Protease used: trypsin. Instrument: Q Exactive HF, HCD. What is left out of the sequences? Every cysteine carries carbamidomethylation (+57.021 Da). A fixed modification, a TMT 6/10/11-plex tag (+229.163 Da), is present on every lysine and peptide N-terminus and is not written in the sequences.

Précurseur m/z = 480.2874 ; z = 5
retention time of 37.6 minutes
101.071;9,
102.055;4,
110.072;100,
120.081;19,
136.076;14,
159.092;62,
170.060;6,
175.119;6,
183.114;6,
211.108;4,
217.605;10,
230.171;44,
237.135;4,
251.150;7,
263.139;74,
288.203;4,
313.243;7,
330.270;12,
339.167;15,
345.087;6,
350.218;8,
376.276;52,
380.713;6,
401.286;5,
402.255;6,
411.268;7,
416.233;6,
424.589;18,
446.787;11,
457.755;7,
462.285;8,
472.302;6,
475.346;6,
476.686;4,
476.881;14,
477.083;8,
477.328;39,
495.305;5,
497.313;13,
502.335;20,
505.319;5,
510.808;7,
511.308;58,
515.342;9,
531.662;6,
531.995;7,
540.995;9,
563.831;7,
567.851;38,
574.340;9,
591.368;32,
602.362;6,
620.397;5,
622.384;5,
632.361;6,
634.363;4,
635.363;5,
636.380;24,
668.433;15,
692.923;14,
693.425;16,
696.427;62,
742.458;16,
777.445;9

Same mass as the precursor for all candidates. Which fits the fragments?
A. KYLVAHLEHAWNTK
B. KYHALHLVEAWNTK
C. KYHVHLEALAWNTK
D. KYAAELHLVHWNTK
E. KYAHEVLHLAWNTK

Selected: D, KYAAELHLVHWNTK.

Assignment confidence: very strong, 99%
Peak identities:
- 376.276: y1
- 477.328: y2
- 591.368: y3
- 777.445: y4
- 457.755: y5^2
- 563.831: y7^2
- 632.361: y8^2
- 411.268: b3^2
- 446.787: b4^2
- 511.308: b5^2
- 567.851: b6^2
- 636.380: b7^2
- 424.589: b7^3
- 692.923: b8^2
- 462.285: b8^3
- 742.458: b9^2
- 495.305: b9^3
- 540.995: b10^3
- 574.340: y3-NH3
- 380.713: y4-NH3^2
- 476.686: prec-H2O^5
- 476.881: prec-NH3^5
- 237.135: internal VH
- 251.150: internal LH
- 350.218: internal HLV
- 102.055: imm. E
- 110.072: imm. H
- 136.076: imm. Y
- 159.092: imm. W
- 230.171: tag ion
- 477.083: prec-NH3^5 13C
- 693.425: b8^2 13C